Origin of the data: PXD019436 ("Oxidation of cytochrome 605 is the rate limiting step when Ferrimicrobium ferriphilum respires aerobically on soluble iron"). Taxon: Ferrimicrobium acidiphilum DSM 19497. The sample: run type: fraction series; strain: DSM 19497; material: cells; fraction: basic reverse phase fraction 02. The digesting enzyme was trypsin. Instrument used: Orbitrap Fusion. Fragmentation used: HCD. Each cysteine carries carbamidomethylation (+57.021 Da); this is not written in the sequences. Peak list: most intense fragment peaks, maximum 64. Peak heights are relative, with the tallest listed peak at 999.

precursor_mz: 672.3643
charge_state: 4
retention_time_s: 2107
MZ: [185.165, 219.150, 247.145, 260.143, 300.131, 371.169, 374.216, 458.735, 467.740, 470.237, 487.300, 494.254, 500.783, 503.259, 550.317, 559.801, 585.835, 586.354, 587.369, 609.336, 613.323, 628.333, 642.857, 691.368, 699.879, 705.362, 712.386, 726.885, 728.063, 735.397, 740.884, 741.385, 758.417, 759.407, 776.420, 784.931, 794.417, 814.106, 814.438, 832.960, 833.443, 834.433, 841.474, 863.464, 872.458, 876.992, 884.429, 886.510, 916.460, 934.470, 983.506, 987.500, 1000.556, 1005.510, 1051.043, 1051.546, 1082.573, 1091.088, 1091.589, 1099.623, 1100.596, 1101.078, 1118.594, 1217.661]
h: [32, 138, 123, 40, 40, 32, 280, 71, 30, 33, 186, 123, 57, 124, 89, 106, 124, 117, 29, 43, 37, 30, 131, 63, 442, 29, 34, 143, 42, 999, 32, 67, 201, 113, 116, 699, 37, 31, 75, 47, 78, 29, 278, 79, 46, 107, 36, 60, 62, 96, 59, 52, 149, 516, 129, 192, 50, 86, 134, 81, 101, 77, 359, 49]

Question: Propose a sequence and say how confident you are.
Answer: VFMKPETTALVANNAVNKGDVLGAAR - firm, 99%

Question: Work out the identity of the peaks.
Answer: 374.216 is y4 | 487.300 is y5 | 758.417 is y8 | 886.510 is y9 | 1000.556 is y10 | 500.783 is y10^2 | 1099.623 is y11 | 550.317 is y11^2 | 585.835 is y12^2 | 642.857 is y13^2 | 699.879 is y14^2 | 735.397 is y15^2 | 784.931 is y16^2 | 841.474 is y17^2 | 876.992 is y18^2 | 1091.088 is y22^2 | 814.106 is y24^3 | 247.145 is b2 | 934.470 is b8 | 467.740 is b8^2 | 1005.510 is b9 | 503.259 is b9^2 | 1118.594 is b10 | 559.801 is b10^2 | 1217.661 is b11 | 609.336 is b11^2 | 794.417 is b15^2 | 1051.043 is b20^2 | 814.438 is b24^3 | 741.385 is y8-NH3 | 691.368 is y14-NH3^2 | 726.885 is y15-NH3^2 | 776.420 is y16-NH3^2 | 832.960 is y17-NH3^2 | 1082.573 is y22-NH3^2 | 916.460 is b8-H2O | 458.735 is b8-H2O^2 | 987.500 is b9-H2O | 494.254 is b9-H2O^2 | 219.150 is a2 | 260.143 is MK internal | 300.131 is ANN internal | 371.169 is ANNA internal | 613.323 is PETTAL internal | 1051.546 is b20^2 iso1 | 1091.589 is y22^2 iso1

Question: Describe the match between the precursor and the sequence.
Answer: The calculated m/z comes out at 672.3641, for an error of +0.3 ppm.

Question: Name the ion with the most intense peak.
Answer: At m/z 735.397 the ion is y15^2, which denotes the last 15 residues (ANNAVNKGDVLGAAR), charge 2+.

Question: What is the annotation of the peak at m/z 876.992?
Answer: Assignment for m/z 876.992: y18^2, i.e. the last 18 residues (ALVANNAVNKGDVLGAAR), charge 2+.